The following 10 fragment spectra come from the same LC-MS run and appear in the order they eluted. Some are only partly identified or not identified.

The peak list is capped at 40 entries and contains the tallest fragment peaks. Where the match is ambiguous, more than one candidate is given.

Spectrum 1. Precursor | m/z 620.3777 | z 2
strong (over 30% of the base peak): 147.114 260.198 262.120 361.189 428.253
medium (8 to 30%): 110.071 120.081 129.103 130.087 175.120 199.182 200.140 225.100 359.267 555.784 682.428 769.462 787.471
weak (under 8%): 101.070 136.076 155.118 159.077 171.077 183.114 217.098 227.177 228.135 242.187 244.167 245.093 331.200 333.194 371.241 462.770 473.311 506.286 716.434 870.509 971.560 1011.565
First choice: IISHASIQQLK at M+2
Estimated confidence: 0.90
Explained intensity: 35%
Protein's organism: Candida albicans
Labelled peaks: 147.114 = y1 | 260.198 = y2 | 716.434 = y6 | 787.471 = y7 | 462.770 = y8++ | 1011.565 = y9 | 506.286 = y9++ | 227.177 = b2 | 129.103 = y1-H2O | 130.087 = y1-NH3 | 242.187 = y2-H2O | 769.462 = y7-H2O | 199.182 = a2 | 101.070 = Imm-Q | 110.071 = Imm-H

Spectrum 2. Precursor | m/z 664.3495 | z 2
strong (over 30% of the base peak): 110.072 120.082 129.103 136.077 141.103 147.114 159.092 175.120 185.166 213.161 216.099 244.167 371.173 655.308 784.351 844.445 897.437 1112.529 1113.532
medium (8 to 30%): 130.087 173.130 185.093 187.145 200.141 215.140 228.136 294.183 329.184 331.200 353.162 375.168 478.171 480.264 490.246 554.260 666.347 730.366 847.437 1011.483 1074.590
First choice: VLTNLETSYER at M+3
Estimated confidence: 0.99
Explained intensity: 41%
Protein's organism: Candida albicans
Labelled peaks: 175.120 = y1 | 554.260 = y4 | 655.308 = y5 | 784.351 = y6 | 897.437 = y7 | 1011.483 = y8 | 1112.529 = y9 | 213.161 = b2 | 185.166 = a2 | 329.184 = int LTN | 136.077 = Imm-Y | 1113.532 = y9 M+1

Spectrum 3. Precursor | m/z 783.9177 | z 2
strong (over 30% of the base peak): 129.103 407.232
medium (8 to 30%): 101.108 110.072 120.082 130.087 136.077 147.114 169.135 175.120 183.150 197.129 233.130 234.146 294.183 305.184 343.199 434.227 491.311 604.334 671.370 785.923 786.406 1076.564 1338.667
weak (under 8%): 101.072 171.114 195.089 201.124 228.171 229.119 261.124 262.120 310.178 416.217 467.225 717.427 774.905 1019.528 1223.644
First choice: KVDFSGNTIGIEASK at M+1
Estimated confidence: 0.99
Explained intensity: 58%
Protein's organism: Candida albicans
Labelled peaks: 147.114 = y1 | 234.146 = y2 | 305.184 = y3 | 434.227 = y4 | 604.334 = y6 | 717.427 = y7 | 1076.564 = y11 | 1223.644 = y12 | 1338.667 = y13 | 228.171 = b2 | 343.199 = b3 | 1019.528 = b10 | 129.103 = y1-H2O | 130.087 = y1-NH3 | 416.217 = y4-H2O | 101.108 = a1 | 774.905 = precursor-NH3++ | 120.082 = Imm-F

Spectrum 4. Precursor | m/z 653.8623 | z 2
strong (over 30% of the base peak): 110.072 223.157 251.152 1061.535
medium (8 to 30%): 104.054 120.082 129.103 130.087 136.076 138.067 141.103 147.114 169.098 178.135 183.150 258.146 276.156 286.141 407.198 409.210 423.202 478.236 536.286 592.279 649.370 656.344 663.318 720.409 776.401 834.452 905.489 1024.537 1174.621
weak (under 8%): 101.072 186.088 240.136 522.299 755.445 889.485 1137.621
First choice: APISTTNVLFDK at M+1
Estimated confidence: 0.90
Explained intensity: 21%
Protein's organism: Candida albicans
Labelled peaks: 147.114 = y1 | 409.210 = y3 | 522.299 = y4 | 1024.537 = y9 | 1137.621 = y10 | 169.098 = b2 | 129.103 = y1-H2O | 130.087 = y1-NH3 | 141.103 = a2 | 120.082 = Imm-F

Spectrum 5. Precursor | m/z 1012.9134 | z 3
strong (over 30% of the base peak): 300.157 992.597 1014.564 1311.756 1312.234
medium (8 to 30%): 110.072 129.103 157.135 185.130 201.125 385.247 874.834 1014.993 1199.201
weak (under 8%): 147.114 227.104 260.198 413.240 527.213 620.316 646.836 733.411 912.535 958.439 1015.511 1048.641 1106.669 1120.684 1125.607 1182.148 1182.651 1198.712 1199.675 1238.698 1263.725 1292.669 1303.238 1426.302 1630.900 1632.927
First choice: LADLPEGQDIVRPVSNPLKPSGHLQILK at M+2
Estimated confidence: 0.65
Not ruled out: LADLPEGQ(+0.98)DIVRPVSNPLKPSGHLQILK at M+1 (prob. 0.20); other (prob. 0.15)
The 1 Da shift has two readings: isotope or deamidation.
Protein's organism: Candida albicans
Labelled peaks under the best match: 147.114 = y1 | 260.198 = y2 | 992.597 = y9 | 1120.684 = y10 | 1048.641 = y19++ | 1198.712 = y22++ | 1311.756 = y24++ | 912.535 = y25+++ | 185.130 = b2 | 300.157 = b3 | 413.240 = b4 | 129.103 = y1-H2O | 1303.238 = y24-NH3++ | 157.135 = a2 | 385.247 = a4 | 227.104 = int PE | 527.213 = int PEGQD | 620.316 = int PSGHLQ | 110.072 = Imm-H

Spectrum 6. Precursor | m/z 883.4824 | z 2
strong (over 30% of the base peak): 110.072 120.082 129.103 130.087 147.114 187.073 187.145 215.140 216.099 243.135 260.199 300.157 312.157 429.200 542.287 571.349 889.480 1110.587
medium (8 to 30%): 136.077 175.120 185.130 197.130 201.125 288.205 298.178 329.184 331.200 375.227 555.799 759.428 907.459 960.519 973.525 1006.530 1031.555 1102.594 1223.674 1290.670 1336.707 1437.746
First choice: DALEIIHDVSTPVDIK at M+1
Estimated confidence: 0.99
Explained intensity: 66%
Protein's organism: Candida albicans
Labelled peaks: 147.114 = y1 | 260.199 = y2 | 375.227 = y3 | 571.349 = y5 | 759.428 = y7 | 973.525 = y9 | 1110.587 = y10 | 555.799 = y10++ | 1223.674 = y11 | 187.073 = b2 | 300.157 = b3 | 429.200 = b4 | 542.287 = b5 | 907.459 = b8 | 1006.530 = b9 | 129.103 = y1-H2O | 130.087 = y1-NH3 | 185.130 = int AL | 197.130 = int PV | 215.140 = int LE-CO | 243.135 = int LE | 298.178 = int TPV | 312.157 = int PVD | 110.072 = Imm-H

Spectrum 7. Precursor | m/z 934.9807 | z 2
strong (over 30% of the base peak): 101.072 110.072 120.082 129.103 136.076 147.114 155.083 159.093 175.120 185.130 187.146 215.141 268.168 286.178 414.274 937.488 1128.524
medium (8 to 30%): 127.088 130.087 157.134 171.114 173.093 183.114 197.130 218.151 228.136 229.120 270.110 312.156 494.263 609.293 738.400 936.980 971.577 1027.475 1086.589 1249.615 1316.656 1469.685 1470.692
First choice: LATLGGNLTGDFVDFEAK at M+1
Estimated confidence: 0.98
Explained intensity: 45%
Protein's organism: Candida albicans
Labelled peaks: 147.114 = y1 | 218.151 = y2 | 494.263 = y4 | 609.293 = y5 | 1027.475 = y9 | 1128.524 = y10 | 1469.685 = y14 | 185.130 = b2 | 286.178 = b3 | 129.103 = y1-H2O | 130.087 = y1-NH3 | 268.168 = b3-H2O | 157.134 = a2 | 228.136 = int LGG | 120.082 = Imm-F | 1470.692 = y14 M+1

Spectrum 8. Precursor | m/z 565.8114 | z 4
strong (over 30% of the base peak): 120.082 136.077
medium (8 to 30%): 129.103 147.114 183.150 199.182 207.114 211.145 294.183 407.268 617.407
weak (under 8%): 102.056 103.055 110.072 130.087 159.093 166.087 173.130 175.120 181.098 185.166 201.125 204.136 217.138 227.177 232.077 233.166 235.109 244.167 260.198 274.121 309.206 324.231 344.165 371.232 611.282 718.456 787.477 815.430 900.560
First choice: ILKEEGVGSFYNGFTPILFK at M+1
Estimated confidence: 0.85
Not ruled out: other (prob. 0.15)
Explained intensity: 78%
Protein's organism: Candida albicans
Labelled peaks: 147.114 = y1 | 294.183 = y2 | 407.268 = y3 | 204.136 = y3++ | 617.407 = y5 | 309.206 = y5++ | 718.456 = y6 | 227.177 = b2 | 129.103 = y1-H2O | 130.087 = y1-NH3 | 815.430 = y15-NH3++ | 199.182 = a2 | 183.150 = int PI-CO | 207.114 = int SF-CO | 211.145 = int PI | 235.109 = int SF | 324.231 = int PIL | 371.232 = int LKE | 102.056 = Imm-E | 120.082 = Imm-F | 136.077 = Imm-Y

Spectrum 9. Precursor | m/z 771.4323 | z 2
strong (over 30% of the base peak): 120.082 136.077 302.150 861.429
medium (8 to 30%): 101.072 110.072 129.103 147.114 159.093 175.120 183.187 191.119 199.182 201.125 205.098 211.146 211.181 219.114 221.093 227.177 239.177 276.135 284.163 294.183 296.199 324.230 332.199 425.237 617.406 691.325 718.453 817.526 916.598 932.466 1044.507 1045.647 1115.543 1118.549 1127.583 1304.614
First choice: YGFQEVVTPLIFK at M+1
Estimated confidence: 0.99
Explained intensity: 41%
Protein's organism: Candida albicans
Labelled peaks: 147.114 = y1 | 294.183 = y2 | 617.406 = y5 | 718.453 = y6 | 817.526 = y7 | 916.598 = y8 | 1045.647 = y9 | 221.093 = b2 | 129.103 = y1-H2O | 324.230 = int PLI | 101.072 = Imm-Q | 120.082 = Imm-F | 136.077 = Imm-Y

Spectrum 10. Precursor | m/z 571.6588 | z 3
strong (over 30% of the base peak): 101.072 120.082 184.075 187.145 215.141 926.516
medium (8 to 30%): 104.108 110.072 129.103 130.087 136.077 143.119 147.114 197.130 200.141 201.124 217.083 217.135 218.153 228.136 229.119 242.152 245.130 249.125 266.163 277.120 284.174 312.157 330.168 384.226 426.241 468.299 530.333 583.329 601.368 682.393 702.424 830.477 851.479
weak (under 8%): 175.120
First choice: TLIDTLQPFVDALHK at M+2
Estimated confidence: 0.98
Explained intensity: 68%
Protein's organism: Candida albicans
Labelled peaks: 147.114 = y1 | 284.174 = y2 | 468.299 = y4 | 583.329 = y5 | 682.393 = y6 | 926.516 = y8 | 215.141 = b2 | 129.103 = y1-H2O | 130.087 = y1-NH3 | 266.163 = y2-H2O | 197.130 = b2-H2O | 187.145 = a2 | 201.124 = int ID-CO | 217.083 = int DT | 217.135 = int PF-CO | 229.119 = int ID | 242.152 = int LQ | 245.130 = int PF | 312.157 = int IDT-H2O | 330.168 = int IDT | 101.072 = Imm-Q | 110.072 = Imm-H | 120.082 = Imm-F

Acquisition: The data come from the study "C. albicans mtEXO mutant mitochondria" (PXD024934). The analysed material came from Candida albicans. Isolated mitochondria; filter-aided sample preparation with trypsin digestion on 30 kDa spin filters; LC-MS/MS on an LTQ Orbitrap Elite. Recorded for this sample: material: isolated mitochondria; extract: FASP trypsin digest. The peptides result from digestion with trypsin. Mass spectrometer LTQ Orbitrap Elite, fragmentation HCD.